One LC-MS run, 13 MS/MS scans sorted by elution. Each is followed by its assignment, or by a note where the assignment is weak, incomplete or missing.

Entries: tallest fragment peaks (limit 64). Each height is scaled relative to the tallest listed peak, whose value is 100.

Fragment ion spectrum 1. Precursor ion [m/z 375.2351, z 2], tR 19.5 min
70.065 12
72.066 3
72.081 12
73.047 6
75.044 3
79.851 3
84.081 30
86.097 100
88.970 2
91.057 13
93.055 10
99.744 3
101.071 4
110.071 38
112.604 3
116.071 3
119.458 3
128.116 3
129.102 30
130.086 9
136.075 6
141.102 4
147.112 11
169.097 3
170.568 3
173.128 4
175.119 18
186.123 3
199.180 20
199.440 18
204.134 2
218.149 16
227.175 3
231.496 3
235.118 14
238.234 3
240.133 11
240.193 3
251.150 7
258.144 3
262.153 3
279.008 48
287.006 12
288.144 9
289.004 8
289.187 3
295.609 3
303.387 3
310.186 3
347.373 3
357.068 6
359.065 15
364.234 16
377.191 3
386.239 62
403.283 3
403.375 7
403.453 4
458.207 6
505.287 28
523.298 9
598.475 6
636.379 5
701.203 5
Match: LLHPAAK
Assignment confidence: 99%
From protein: T-complex protein 1 subunit delta (G4VHD9) | Location: 81-87 | Taxon: Schistosoma mansoni | Precursor neutral mass: 748.456 Da
Labelled peaks: 70.065 imm. P | 84.081 imm. K-17 | 86.097 imm. L/I | 110.071 imm. H | 129.102 y1-18 | 130.086 y1-17 | 141.102 internal PA-28 | 147.112 y1 | 169.097 internal PA | 199.180 a2 | 218.149 y2 | 227.175 b2 | 235.118 internal HP | 240.133 internal PAA | 251.150 internal LH | 262.153 y5(2+) | 289.187 y3 | 310.186 y6-17(2+) | 364.234 b3 | 377.191 internal HPAA | 386.239 y4 | 523.298 y5 | 636.379 y6

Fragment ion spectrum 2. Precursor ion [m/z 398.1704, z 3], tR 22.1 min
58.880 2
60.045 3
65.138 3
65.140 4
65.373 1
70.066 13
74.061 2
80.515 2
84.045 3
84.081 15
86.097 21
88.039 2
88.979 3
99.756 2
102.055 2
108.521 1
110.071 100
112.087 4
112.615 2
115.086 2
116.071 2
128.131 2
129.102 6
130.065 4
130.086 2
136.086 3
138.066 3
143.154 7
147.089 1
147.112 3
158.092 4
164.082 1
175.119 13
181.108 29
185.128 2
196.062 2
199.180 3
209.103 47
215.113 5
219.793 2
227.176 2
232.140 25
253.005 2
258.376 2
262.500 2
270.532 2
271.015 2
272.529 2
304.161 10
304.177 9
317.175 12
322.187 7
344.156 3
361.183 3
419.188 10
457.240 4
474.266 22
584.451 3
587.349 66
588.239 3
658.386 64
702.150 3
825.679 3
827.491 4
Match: SRDNDWDER
Assignment confidence: 90%
From protein: Putative arf gtpase-activating protein (A0A3Q0KTV1) | Location: 387-395 | Taxon: Schistosoma mansoni | Precursor neutral mass: 1191.489 Da
Labelled peaks: 60.045 a1 | 84.045 imm. E-18 | 88.039 imm. D | 102.055 imm. E | 112.087 imm. R-17 | 158.092 y1-17 | 175.119 y1 | 304.161 y2 | 419.188 y3 | 588.239 b5
Probable second peptide in the scan: HAILEGR (2+, m/z 398.23): 209.103 b2 | 232.140 y2 | 322.187 b3 | 361.183 y3 | 474.266 y4 | 587.349 y5 | 658.386 y6

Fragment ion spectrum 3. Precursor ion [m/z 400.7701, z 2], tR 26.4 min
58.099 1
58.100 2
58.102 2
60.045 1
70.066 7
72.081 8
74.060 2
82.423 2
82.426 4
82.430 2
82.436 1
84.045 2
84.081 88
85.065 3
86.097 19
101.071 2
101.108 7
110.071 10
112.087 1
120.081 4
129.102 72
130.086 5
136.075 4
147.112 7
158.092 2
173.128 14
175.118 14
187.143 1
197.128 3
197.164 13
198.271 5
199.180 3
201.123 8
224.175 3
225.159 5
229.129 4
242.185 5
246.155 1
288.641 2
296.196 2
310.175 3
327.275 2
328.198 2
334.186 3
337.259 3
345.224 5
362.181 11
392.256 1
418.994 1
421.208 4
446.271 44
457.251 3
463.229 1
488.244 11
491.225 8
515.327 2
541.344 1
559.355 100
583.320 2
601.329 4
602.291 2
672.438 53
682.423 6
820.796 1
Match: KLITVAR
Assignment confidence: 99%
Precursor neutral mass: 799.526 Da
Labelled peaks: 72.081 imm. V | 74.060 imm. T | 84.081 imm. K-17 | 86.097 imm. L/I | 101.108 a1 | 112.087 imm. R-17 | 158.092 y1-17 | 173.128 internal TV-28 | 175.118 y1 | 201.123 internal TV | 224.175 b2-18 | 225.159 b2-17 | 229.129 y2-17 | 242.185 b2 | 246.155 y2 | 327.275 a3 | 328.198 y3-17 | 337.259 b3-18 | 345.224 y3 | 392.256 precursor-17(2+) | 446.271 y4 | 541.344 y5-18 | 559.355 y5 | 672.438 y6

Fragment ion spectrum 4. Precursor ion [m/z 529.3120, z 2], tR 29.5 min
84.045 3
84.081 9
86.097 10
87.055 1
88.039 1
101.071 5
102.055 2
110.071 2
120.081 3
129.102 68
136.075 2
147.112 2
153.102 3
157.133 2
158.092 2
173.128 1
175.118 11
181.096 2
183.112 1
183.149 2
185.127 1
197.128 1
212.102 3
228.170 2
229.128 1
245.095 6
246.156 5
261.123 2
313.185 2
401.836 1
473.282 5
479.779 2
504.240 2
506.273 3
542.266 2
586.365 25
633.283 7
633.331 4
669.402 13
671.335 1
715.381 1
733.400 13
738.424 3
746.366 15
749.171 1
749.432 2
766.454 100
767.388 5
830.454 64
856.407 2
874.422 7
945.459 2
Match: VKPM[Oxidation]LNIAR
Assignment confidence: 99%
Precursor neutral mass: 1056.609 Da
Labelled peaks: 84.081 imm. K-17 | 86.097 imm. L/I | 87.055 imm. N | 158.092 y1-17 | 175.118 y1 | 228.170 b2 | 229.128 y2-17 | 246.156 y2 | 473.282 y4 | 479.779 y8(2+) | 586.365 y5 | 669.402 y6-64 | 733.400 y6 | 766.454 y7-64 | 830.454 y7
Probable second peptide in the scan: LAQIEEEAR (2+, m/z 529.78): 185.127 b2 | 313.185 b3 | 504.240 y4 | 633.283 y5 | 746.366 y6 | 874.422 y7 | 945.459 y8

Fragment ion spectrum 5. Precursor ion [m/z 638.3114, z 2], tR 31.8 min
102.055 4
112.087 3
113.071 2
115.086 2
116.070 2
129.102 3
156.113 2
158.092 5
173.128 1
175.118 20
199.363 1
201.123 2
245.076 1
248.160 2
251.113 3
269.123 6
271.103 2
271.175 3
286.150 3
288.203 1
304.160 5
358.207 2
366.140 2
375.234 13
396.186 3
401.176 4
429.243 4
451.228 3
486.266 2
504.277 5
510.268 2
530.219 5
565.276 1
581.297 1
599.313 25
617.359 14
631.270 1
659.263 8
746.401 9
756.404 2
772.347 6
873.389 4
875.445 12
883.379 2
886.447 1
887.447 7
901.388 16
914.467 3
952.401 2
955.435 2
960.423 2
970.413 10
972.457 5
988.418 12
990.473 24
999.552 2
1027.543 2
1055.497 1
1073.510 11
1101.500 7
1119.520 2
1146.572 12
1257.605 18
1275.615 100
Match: ERDEELESLR
Assignment confidence: 99%
Precursor neutral mass: 1274.608 Da
Labelled peaks: 102.055 a1 | 112.087 imm. R-17 | 158.092 y1-17 | 173.128 internal SL-28 | 175.118 y1 | 201.123 internal SL | 245.076 internal DE | 269.123 b2-17 | 271.175 y2-17 | 286.150 b2 | 288.203 y2 | 358.207 y3-17 | 375.234 y3 | 401.176 b3 | 486.266 y4-18 | 504.277 y4 | 530.219 b4 | 565.276 y9-17(2+) | 617.359 y5 | 631.270 a5 | 659.263 b5 | 746.401 y6 | 772.347 b6 | 873.389 a7 | 875.445 y7 | 883.379 b7-18 | 901.388 b7 | 960.423 a8 | 970.413 b8-18 | 972.457 y8-18 | 988.418 b8 | 990.473 y8 | 1073.510 a9 | 1101.500 b9 | 1146.572 y9 | 1275.615 precursor

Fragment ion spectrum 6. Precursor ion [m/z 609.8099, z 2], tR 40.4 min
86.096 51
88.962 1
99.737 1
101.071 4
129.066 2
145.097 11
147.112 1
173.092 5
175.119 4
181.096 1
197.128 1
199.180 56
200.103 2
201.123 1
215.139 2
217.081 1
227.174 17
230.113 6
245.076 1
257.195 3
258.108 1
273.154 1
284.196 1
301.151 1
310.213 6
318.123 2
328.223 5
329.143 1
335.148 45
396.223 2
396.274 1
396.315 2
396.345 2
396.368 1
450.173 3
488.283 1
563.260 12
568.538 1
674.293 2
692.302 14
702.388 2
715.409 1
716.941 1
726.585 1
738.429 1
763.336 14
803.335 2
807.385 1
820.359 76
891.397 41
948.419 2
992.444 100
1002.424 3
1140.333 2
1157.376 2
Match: LITAGAELDC[Carbamidomethyl]R
Assignment confidence: 99%
Precursor neutral mass: 1217.605 Da
Labelled peaks: 86.096 imm. L/I | 101.071 internal AG-28 | 129.066 internal AG | 145.097 internal TA-28 | 173.092 internal TA | 175.119 y1 | 197.128 internal IT-18 | 199.180 a2 | 200.103 internal AGA | 215.139 internal IT | 227.174 b2 | 230.113 internal TAG | 258.108 internal GAE | 301.151 internal TAGA | 310.213 b3-18 | 318.123 y2-17 | 328.223 b3 | 329.143 internal AGAE | 335.148 y2 | 450.173 y3 | 563.260 y4 | 674.293 y5-18 | 692.302 y5 | 763.336 y6 | 803.335 y7-17 | 820.359 y7 | 891.397 y8 | 992.444 y9

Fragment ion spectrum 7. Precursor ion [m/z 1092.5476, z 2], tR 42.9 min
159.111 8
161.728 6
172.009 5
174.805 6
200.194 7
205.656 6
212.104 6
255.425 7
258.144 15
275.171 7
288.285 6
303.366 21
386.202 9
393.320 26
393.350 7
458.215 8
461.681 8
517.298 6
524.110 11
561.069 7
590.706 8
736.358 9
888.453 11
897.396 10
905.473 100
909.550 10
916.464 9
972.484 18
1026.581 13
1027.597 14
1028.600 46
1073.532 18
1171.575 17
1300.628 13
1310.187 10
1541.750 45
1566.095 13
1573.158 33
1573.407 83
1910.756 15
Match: SVGNSVVIEQHEPQYLEQK
Assignment confidence: 90%
From protein: Erythrocyte membrane protein, putative (A0A5K4F7L8) | Location: 917-935 | Taxon: Schistosoma mansoni | Precursor neutral mass: 2183.081 Da
Labelled peaks: 159.111 a2 | 258.144 y2-17 | 275.171 y2 | 386.202 y3-18 | 517.298 y4 | 888.453 y7-17 | 905.473 y7 | 1171.575 y9 | 1541.750 y12

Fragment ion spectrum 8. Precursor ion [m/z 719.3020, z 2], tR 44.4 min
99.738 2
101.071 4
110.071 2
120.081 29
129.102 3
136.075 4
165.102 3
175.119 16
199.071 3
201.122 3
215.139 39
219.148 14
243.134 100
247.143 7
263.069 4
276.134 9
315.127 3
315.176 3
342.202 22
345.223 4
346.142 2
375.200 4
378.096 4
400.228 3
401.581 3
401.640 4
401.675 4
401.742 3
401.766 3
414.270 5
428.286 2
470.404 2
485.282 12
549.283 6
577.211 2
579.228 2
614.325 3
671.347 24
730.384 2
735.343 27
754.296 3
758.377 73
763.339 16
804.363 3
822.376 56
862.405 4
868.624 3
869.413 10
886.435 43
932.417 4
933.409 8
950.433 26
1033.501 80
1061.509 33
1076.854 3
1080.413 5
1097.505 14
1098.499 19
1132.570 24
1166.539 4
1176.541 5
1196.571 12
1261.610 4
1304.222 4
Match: M[Oxidation]DDPTVSWDEAR
Assignment confidence: 90%
From protein: Tr-type G domain-containing protein (G4V5Z8) | Location: 236-247 | Taxon: Schistosoma mansoni | Precursor neutral mass: 1436.589 Da
Labelled peaks: 175.119 y1 | 199.071 b2-64 | 263.069 b2 | 375.200 y3 | 378.096 b3 | 763.339 y6 | 862.405 y7
Probable second peptide in the scan: IEVFQSGEGM[Oxidation]GIR (2+, m/z 719.85): 243.134 b2 | 342.202 b3 | 345.223 y3 | 549.283 y5 | 735.343 y7 | 822.376 y8 | 950.433 y9 | 1097.505 y10 | 1196.571 y11

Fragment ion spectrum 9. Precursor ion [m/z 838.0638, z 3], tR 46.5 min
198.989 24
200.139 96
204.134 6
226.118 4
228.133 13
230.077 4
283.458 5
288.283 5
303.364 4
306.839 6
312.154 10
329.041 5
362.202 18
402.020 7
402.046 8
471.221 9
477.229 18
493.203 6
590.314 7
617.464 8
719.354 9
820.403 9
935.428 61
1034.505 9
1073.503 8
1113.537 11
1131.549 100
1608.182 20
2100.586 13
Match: NIPTGTNGPQTANDPVDTEIDGTGK
Assignment confidence: 90%
From protein: Importin subunit alpha (G4LY37) | Location: 47-71 | Taxon: Schistosoma mansoni | Precursor neutral mass: 2511.170 Da
Labelled peaks: 200.139 a2 | 204.134 y2 | 226.118 internal PQ | 228.133 b2 | 230.077 internal ND | 312.154 internal DPV | 362.202 y4 | 471.221 internal PTGTN | 477.229 y5 | 590.314 y6 | 719.354 y7 | 820.403 y8 | 935.428 y9 | 1034.505 y10 | 1113.537 y11-18 | 1131.549 y11

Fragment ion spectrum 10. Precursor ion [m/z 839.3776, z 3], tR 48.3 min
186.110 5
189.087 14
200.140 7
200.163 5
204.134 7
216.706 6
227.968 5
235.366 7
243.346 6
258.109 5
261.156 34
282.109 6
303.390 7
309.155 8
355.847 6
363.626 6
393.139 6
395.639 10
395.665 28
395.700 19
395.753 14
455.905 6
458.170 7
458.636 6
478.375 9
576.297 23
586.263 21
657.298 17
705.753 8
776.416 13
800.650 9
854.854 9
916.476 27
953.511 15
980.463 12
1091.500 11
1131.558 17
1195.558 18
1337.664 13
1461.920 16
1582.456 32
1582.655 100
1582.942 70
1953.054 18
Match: TSSNPPNYNAFQSQGM[Oxidation]SLDTVGGK
Assignment confidence: 90%
From protein: Ubiquitin associated protein 2 (A0A5K4F6F3) | Location: 761-784 | Taxon: Schistosoma mansoni | Precursor neutral mass: 2515.111 Da
Labelled peaks: 189.087 b2 | 204.134 y2 | 258.109 b3-18 | 261.156 y3 | 576.297 y6 | 776.416 y8 | 916.476 y10-64 | 980.463 y10 | 1091.500 y11-17 | 1131.558 y12-64 | 1195.558 y12

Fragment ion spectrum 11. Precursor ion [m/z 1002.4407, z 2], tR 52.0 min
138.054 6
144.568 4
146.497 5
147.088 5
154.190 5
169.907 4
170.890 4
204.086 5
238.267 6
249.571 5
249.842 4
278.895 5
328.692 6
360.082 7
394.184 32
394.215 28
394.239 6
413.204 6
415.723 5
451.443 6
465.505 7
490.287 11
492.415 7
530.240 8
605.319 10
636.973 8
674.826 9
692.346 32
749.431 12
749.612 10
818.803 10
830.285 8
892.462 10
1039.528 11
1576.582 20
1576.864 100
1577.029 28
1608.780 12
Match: VGQSDESM[Oxidation]DFSLSDTEIK
Assignment confidence: 90%
Precursor neutral mass: 2002.867 Da
Labelled peaks: 490.287 y4 | 605.319 y5 | 692.346 y6 | 892.462 y8 | 1039.528 y9

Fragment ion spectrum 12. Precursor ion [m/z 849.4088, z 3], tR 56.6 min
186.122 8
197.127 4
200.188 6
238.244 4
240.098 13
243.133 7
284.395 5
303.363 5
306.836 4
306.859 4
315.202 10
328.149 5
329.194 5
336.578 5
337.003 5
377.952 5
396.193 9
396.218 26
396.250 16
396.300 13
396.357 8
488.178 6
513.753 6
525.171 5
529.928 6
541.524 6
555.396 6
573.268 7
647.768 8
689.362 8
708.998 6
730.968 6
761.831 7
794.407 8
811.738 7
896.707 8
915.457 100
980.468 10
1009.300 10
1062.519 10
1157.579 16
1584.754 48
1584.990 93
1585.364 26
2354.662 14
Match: QQATDLQQSM[Oxidation]LEELPETC[Carbamidomethyl]LPAK
Assignment confidence: 60%
Precursor neutral mass: 2545.205 Da
Labelled peaks: 240.098 b2-17 | 315.202 y3 | 328.149 internal PET | 488.178 internal PETC[Carbamidomethyl] | 689.362 y6 | 915.457 y8 | 1157.579 y10

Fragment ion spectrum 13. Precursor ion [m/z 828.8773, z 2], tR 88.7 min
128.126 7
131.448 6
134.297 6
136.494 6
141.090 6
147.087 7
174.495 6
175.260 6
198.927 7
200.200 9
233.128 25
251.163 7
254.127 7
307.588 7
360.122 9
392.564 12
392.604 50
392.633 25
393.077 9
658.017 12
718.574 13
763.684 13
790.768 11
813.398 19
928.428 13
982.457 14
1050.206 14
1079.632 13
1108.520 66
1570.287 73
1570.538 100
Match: [Gln->pyro-Glu]-QIPYPM[Oxidation]DGWFFTR
Assignment confidence: 60%
Precursor neutral mass: 1655.740 Da
Labelled peaks: 813.398 y6 | 928.428 y7 | 1108.520 y9-64

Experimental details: The biological material was derived from Schistosoma mansoni. Conditions of this sample: material: esophageal fragment of adult worm; time: adult, 45 days after mouse infection. The proteins had been digested by trypsin. The spectra were recorded on Q Exactive HF.